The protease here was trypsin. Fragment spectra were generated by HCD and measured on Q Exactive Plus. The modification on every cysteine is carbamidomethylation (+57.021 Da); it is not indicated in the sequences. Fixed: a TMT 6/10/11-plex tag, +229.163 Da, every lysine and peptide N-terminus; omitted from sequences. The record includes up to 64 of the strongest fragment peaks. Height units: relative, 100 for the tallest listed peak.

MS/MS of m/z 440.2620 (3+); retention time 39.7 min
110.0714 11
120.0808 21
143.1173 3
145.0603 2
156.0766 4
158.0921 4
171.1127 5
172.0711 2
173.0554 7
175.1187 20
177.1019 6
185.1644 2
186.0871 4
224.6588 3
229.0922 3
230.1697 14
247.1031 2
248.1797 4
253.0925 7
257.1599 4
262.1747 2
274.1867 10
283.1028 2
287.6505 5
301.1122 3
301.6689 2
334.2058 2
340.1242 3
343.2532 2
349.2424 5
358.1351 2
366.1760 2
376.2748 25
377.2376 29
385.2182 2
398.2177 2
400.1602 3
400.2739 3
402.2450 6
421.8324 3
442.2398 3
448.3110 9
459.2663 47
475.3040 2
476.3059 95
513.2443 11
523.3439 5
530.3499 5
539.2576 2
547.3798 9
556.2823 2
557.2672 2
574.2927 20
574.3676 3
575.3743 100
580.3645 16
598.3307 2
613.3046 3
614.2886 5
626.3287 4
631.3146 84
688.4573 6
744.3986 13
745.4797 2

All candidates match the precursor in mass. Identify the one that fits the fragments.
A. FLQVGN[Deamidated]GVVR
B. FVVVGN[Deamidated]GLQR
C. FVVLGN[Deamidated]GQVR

The peptide is FVVLGN[Deamidated]GQVR (C).

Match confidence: 99%
Peak annotations: immonium F = 120.0808, int LG-28 = 143.1173, int GN[Deamidated]-28 = 145.0603, y1-17 = 158.0921, int LG = 171.1127, int GN[Deamidated] = 173.0554, y1 = 175.1187, int GQ = 186.0871, tag ion = 230.1697, y2-17 = 257.1599, y2 = 274.1867, y5(2+) = 287.6505, int N[Deamidated]GQ = 301.1122, a1 = 349.2424, int GN[Deamidated]GQ = 358.1351, b1 = 377.2376, y3-17 = 385.2182, y3 = 402.2450, y4-17 = 442.2398, a2 = 448.3110, y4 = 459.2663, b2 = 476.3059, a3 = 547.3798, y5-17 = 557.2672, y5 = 574.2927, b3 = 575.3743, y6-17 = 614.2886, y6 = 631.3146, b4 = 688.4573, y7 = 744.3986, b5 = 745.4797